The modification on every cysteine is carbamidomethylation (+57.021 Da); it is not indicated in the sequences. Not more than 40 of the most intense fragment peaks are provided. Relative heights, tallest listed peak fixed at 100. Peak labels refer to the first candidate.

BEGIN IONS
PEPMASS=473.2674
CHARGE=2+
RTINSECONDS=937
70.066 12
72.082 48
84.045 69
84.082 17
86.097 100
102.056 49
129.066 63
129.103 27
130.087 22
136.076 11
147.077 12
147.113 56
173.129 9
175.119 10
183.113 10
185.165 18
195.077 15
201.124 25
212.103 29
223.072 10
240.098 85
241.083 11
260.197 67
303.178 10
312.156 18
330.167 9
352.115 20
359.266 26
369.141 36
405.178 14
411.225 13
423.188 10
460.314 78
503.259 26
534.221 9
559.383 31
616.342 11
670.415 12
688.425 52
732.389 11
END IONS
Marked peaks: 147.113 = y1 | 260.197 = y2 | 359.266 = y3 | 460.314 = y4 | 559.383 = y5 | 688.425 = y6 | 129.103 = y1-H2O | 130.087 = y1-NH3 | 670.415 = y6-H2O | 240.098 = b2-H2O | 241.083 = b2-NH3 | 369.141 = b3-H2O | 102.056 = a1 | 173.129 = VT-CO internal | 183.113 = VT-H2O internal | 201.124 = VT internal | 312.156 = EVT-H2O internal | 330.167 = EVT internal | 72.082 = immonium V | 84.045 = immonium E-H2O | 84.082 = immonium K-NH3 | 86.097 = immonium L/I
Candidates:
#1 EQEVTVLK: 0.99
Molecular formula: C41H72N10O15
Monoisotopic mass: 944.5179 Da
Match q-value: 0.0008
Protein match: Myosin-11 (MYH11, P35749)
Position in protein: 1173-1180

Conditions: The sample under study is from Homo sapiens. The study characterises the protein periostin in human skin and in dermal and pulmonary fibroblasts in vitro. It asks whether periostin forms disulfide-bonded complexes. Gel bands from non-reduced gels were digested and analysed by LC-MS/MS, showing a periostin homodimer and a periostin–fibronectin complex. Recorded for this sample: material: skin; fraction: lower gel band. Cleavage enzyme: trypsin. Instrument: Orbitrap Eclipse, HCD.